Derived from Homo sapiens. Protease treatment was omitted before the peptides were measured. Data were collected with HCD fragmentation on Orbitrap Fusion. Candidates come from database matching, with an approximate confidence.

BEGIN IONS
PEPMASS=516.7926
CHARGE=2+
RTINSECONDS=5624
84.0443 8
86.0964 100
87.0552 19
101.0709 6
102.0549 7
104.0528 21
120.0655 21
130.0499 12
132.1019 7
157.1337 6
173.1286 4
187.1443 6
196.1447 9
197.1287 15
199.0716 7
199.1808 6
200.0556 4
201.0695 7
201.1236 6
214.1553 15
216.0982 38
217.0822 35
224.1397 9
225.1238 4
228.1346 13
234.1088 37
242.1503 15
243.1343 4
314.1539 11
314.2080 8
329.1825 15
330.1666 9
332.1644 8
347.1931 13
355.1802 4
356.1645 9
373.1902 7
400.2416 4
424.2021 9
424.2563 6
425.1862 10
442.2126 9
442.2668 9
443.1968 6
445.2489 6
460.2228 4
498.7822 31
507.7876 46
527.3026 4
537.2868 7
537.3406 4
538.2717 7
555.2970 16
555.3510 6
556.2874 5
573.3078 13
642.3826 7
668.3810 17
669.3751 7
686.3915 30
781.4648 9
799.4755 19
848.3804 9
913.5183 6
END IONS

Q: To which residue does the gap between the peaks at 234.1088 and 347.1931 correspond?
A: The two peaks differ by 113.0843; this matches leucine or isoleucine (L/I), residue mass 113.0841.

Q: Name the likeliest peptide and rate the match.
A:
1. QLMSLIINT (99%)

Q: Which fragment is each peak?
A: 84.0443 (imm. Q-NH3); 86.0964 (imm. L/I); 87.0552 (imm. N); 101.0709 (a1); 102.0549 (y1-H2O); 104.0528 (imm. M); 120.0655 (y1); 173.1286 (internal SL-CO); 201.1236 (internal SL); 214.1553 (a2); 216.0982 (y2-H2O); 217.0822 (y2-NH3); 224.1397 (b2-H2O); 225.1238 (b2-NH3); 228.1346 (internal IN); 234.1088 (y2); 242.1503 (b2); 314.1539 (internal LMS-H2O); 314.2080 (internal SLI); 329.1825 (y3-H2O); 330.1666 (y3-NH3); 332.1644 (internal LMS); 347.1931 (y3); 355.1802 (b3-H2O); 356.1645 (b3-NH3); 373.1902 (b3); 442.2126 (b4-H2O); 442.2668 (y4-H2O); 443.1968 (b4-NH3); 445.2489 (internal LMSL); 460.2228 (b4); 507.7876 (parent-H2O^2); 555.2970 (b5-H2O); 555.3510 (y5-H2O); 573.3078 (b5); 642.3826 (y6-H2O); 668.3810 (b6-H2O); 686.3915 (b6); 781.4648 (b7-H2O); 799.4755 (b7); 913.5183 (b8)

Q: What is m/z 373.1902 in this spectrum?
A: The m/z 373.1902 peak is b3, meaning the first 3 residues (QLM), charge 1+.

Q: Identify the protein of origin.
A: Heat shock protein HSP 90-alpha A2 (HSP90AA2P, Q14568), residues 28 to 36 (not unique: other genes encoding it, 3).

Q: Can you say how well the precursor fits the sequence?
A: That is an error of +2.1 ppm, since the calculated m/z is 516.7915.

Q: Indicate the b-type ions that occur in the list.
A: b2, b3, b4, b5, b6, b7 and b8.